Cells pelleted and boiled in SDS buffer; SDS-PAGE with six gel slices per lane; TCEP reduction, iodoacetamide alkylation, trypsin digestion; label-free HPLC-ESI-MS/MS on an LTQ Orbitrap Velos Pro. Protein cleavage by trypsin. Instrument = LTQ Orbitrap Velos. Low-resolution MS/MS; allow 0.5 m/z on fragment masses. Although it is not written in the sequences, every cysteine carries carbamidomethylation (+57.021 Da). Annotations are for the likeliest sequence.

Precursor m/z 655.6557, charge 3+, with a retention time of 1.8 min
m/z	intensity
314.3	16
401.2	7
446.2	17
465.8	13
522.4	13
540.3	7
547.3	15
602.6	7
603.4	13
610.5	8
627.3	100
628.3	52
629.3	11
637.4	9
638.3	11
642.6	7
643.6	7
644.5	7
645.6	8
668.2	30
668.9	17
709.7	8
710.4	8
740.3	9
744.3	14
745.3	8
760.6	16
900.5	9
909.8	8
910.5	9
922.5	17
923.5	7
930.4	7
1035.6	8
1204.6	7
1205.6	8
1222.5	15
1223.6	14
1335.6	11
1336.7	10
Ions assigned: 314.3 y3-NH3 | 446.2 y4 | 465.8 b8^2 | 522.4 b9^2 | 547.3 y5 | 709.7 b12^2 | 744.3 y13^2 | 760.6 b13^2 | 909.8 b16^2 | 922.5 y8 | 923.5 y8+i | 930.4 b8 | 1035.6 y9
Shortlist: {"M[Dioxidation]AENPQQVLDFLTDLAK": "35%"}